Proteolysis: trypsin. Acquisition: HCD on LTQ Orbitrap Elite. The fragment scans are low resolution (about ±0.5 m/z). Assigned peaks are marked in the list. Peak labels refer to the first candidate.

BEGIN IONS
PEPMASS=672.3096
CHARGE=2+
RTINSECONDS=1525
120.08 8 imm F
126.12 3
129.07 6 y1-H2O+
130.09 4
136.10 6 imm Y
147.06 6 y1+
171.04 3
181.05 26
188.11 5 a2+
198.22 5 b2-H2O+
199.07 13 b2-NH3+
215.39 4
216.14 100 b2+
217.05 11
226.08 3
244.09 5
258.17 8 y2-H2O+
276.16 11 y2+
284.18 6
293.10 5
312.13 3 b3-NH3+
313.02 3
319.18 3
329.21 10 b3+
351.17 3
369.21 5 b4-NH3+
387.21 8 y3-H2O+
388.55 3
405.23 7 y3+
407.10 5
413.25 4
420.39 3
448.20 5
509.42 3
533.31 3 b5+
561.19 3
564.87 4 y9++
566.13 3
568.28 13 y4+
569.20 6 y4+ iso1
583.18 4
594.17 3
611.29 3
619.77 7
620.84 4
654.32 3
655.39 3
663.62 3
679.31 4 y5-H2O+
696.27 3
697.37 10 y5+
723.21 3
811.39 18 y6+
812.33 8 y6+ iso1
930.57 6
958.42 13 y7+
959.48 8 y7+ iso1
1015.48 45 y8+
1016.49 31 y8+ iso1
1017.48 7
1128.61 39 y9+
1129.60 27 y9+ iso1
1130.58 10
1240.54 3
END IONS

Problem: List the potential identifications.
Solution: SQLGFNEYEEK
Match confidence: firm, 99%

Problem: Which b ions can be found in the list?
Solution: b2, b3 and b5.

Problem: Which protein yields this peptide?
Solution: Type II secretion system protein E (Ccel_2414, B8I5K8, Ruminiclostridium cellulolyticum), residues 297 to 307.